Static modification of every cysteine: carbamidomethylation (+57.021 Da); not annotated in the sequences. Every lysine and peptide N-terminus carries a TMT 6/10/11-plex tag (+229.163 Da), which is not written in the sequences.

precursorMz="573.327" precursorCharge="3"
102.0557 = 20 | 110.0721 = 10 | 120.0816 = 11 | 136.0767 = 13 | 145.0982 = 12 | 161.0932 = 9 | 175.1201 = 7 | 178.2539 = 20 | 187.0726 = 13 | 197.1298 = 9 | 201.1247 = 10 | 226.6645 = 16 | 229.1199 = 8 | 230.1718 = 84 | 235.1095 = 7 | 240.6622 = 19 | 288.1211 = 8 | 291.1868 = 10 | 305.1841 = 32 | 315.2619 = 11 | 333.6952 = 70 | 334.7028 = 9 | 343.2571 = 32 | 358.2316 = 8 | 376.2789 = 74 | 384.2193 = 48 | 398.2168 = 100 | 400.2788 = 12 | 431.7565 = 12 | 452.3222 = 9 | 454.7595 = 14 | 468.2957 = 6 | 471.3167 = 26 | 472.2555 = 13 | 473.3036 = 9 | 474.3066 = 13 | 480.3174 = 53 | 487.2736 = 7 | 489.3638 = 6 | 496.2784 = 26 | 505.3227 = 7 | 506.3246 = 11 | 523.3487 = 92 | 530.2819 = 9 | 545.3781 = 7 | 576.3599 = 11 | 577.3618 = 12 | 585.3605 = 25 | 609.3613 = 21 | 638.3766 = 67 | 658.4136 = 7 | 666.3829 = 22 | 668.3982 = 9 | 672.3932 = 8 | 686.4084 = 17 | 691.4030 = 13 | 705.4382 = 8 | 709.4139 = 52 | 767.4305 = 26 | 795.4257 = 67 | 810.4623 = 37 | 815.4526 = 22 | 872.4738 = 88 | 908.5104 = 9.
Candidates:
#1 LHEGELTADFK: high
Mods: only the fixed ones; Chemical formula: C72[13C]8H126N16[15N]2O23; Theoretical neutral mass: 1716.9452 Da; Bond coverage: 10 of 10; Source protein: Rubrerythrin (Dhaf_2235, B8FSQ7); Organism: Desulfitobacterium hafniense
Peaks accounted for: {"E immonium": 102.06, "H immonium": 110.07, "F immonium": 120.08, "int(EG)": 187.07, "cleaved tag": 230.17, "b2++": 240.66, "int(TAD)": 288.12, "b3++": 305.18, "a1": 315.26, "b4++": 333.70, "b1": 343.26, "y1": 376.28, "b5++": 398.22, "a2": 452.32, "b6++": 454.76, "b2": 480.32, "b7-H2O++": 496.28, "y2-NH3": 506.32, "y2": 523.35, "b3": 609.36, "y3": 638.38, "b4": 666.38, "y4-H2O": 691.40, "y4": 709.41, "a5": 767.43, "b5": 795.43, "y5": 810.46, "b6": 908.51}

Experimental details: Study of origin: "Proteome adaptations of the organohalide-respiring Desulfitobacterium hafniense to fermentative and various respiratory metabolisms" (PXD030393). The sample was obtained from Desulfitobacterium hafniense DCB-2. Conditions of this sample: strain: DCB-2; material: cells; extract: OFF-Gel peptide fraction; fraction: 01. The digest was prepared with trypsin. The instrument was Orbitrap Fusion Lumos, and the fragmentation method was HCD.